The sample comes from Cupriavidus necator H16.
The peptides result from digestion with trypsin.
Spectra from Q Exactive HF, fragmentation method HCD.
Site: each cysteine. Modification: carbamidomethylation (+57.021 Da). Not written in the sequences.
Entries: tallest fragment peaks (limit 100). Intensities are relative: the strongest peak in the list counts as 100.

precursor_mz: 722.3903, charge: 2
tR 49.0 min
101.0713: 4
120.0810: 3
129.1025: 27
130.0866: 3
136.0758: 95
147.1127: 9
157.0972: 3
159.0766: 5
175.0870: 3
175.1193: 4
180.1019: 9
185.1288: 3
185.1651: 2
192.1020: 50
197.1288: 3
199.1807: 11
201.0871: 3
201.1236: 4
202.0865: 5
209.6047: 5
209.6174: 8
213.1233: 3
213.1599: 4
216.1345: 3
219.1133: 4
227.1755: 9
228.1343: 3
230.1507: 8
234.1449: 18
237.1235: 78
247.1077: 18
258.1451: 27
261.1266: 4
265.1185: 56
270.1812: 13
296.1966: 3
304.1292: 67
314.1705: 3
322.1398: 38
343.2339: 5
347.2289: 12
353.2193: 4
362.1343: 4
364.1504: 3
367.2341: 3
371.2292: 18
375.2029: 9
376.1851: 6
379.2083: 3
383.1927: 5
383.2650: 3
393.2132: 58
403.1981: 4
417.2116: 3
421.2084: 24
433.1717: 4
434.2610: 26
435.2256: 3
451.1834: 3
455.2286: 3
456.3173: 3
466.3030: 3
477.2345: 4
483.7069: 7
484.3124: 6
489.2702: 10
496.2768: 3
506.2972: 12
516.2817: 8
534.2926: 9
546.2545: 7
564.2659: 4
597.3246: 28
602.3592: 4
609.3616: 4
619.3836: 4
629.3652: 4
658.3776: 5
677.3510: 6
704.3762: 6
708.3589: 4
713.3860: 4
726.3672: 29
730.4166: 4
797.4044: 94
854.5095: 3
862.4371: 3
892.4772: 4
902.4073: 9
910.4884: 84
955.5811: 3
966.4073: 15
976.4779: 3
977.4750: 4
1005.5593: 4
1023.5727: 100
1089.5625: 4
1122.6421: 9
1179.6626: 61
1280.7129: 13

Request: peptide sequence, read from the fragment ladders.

In neutral form, the 2+ precursor at m/z 722.3903 has a mass of 1442.766 Da.

We read the y series from the C-terminus, starting from water plus a proton (19.018):
y1 147.1127: +128.0949 = K
y2 234.1449: +87.0322 = S
y3 347.2289: +113.0840 = L/I
y4 434.2610: +87.0321 = S
y5 597.3246: +163.0636 = Y
y6 726.3672: +129.0426 = E
y7 797.4044: +71.0372 = A
y8 910.4884: +113.0840 = L/I
y9 1023.5727: +113.0843 = L/I
y10 1122.6421: +99.0694 = V
y11 1179.6626: +57.0205 = G
y12 1280.7129: +101.0503 = T
What remains between the final y ion and the whole peptide (MH+)? 163.06 = Y

b ions: N-terminus first, starting mass one proton (1.007):
b2 265.1185: +264.1112 = a gap consistent with T + Y
b3 322.1398: +57.0213 = G
b4 421.2084: +99.0686 = V
b5 534.2926: +113.0842 = L/I

It matches YTGVLLAEYSLSK, which is 1442.766 Da by calculation. The steps do not tell L from I, so the letters chosen there are not shown by the ladders.

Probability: 0.99
Peak identities:
129.1025 y_1-H2O
130.0866 y_1-NH3
136.0758 imm. Y
147.1127 y_1
157.0972 internal-GV
159.0766 internal-TG
185.1288 internal-LA
185.1651 internal-VL-CO
199.1807 internal-LL-CO
201.0871 internal-AE
201.1236 internal-SL
213.1599 internal-VL
216.1345 y_2-H2O
227.1755 internal-LL
234.1449 y_2
237.1235 a_2
247.1077 b_2-H2O
258.1451 internal-TGV
265.1185 b_2
270.1812 internal-GVL
304.1292 b_3-H2O
314.1705 internal-LAE
322.1398 b_3
347.2289 y_3
364.1504 internal-AEY
371.2292 internal-TGVL
383.2650 internal-GVLL
393.2132 a_4
403.1981 b_4-H2O
421.2084 b_4
434.2610 y_4
451.1834 internal-AEYS
477.2345 internal-LAEY
506.2972 a_5
516.2817 b_5-H2O
534.2926 b_5
597.3246 y_5
629.3652 b_6-H2O
708.3589 y_6-H2O
713.3860 precursor-H2O^2
726.3672 y_6
797.4044 y_7
892.4772 y_8-H2O
910.4884 y_8
1005.5593 y_9-H2O
1023.5727 y_9
1122.6421 y_10
1179.6626 y_11
1280.7129 y_12